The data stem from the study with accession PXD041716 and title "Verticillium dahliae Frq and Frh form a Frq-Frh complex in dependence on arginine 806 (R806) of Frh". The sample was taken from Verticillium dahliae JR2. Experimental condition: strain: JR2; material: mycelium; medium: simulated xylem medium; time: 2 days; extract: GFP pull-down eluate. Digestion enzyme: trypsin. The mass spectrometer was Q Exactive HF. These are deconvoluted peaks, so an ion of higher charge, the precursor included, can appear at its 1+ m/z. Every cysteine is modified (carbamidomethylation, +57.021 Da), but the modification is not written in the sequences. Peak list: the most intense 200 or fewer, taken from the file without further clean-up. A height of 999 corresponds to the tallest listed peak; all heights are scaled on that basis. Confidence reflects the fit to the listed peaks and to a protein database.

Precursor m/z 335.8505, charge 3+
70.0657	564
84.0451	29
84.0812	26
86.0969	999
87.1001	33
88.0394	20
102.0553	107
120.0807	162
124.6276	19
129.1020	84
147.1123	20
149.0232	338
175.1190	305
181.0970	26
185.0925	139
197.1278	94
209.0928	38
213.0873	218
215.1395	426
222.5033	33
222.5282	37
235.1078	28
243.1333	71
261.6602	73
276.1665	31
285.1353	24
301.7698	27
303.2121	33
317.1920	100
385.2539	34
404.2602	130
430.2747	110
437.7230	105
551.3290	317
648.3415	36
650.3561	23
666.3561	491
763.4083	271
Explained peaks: 175.12 -> y1, 303.21 -> y2, 404.26 -> y3, 551.33 -> y4, 276.17 -> y4^2, 666.36 -> y5, 763.41 -> y6, 243.13 -> b2, 648.34 -> y5-18, 437.72 -> y7-18^2, 215.14 -> a2, 185.09 -> internal PD-28, 213.09 -> internal PD, 70.07 -> imm(P), 84.05 -> imm(E-18), 84.08 -> imm(K-17), 86.10 -> imm(L/I), 88.04 -> imm(D), 102.06 -> imm(E), 120.08 -> imm(F), 87.10 -> imm(L/I) isotope
Candidate: LEPDFTKR (confidence 0.99)
Elemental formula: C45H72N12O14; Theoretical neutral mass: 1004.5291 Da; Precursor mass error: +0.6 ppm; Matched intensity: 80%; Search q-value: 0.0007; Organism: Verticillium dahliae; Measured neutral mass: 1004.530 Da; Order taken from the database: L1-E2